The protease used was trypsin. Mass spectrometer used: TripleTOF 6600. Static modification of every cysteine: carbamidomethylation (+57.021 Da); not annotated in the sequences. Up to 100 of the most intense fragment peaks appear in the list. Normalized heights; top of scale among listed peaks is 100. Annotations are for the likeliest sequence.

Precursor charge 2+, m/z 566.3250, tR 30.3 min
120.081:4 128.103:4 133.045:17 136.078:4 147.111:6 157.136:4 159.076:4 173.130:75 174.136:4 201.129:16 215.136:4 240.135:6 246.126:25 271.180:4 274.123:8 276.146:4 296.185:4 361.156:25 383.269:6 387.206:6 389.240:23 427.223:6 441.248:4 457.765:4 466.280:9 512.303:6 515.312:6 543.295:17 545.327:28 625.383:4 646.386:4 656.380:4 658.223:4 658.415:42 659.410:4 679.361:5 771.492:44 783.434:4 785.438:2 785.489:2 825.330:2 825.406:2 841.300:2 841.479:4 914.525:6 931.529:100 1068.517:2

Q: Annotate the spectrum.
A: y1+ = 147.111; y3+ = 389.240; y5+ = 545.327; y6+ = 658.415; y7+ = 771.492; y8+ = 931.529; b3+ = 361.156; a2+ = 173.130; internal-CL-CO = 246.126; internal-CL = 274.123; internal-LIGV = 383.269; internal-CLI = 387.206; imm. C(cam) = 133.045

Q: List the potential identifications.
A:
- TVCLIGVIEK (prob. 0.99)

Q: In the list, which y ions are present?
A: y1, y3, y5, y6, y7 and y8.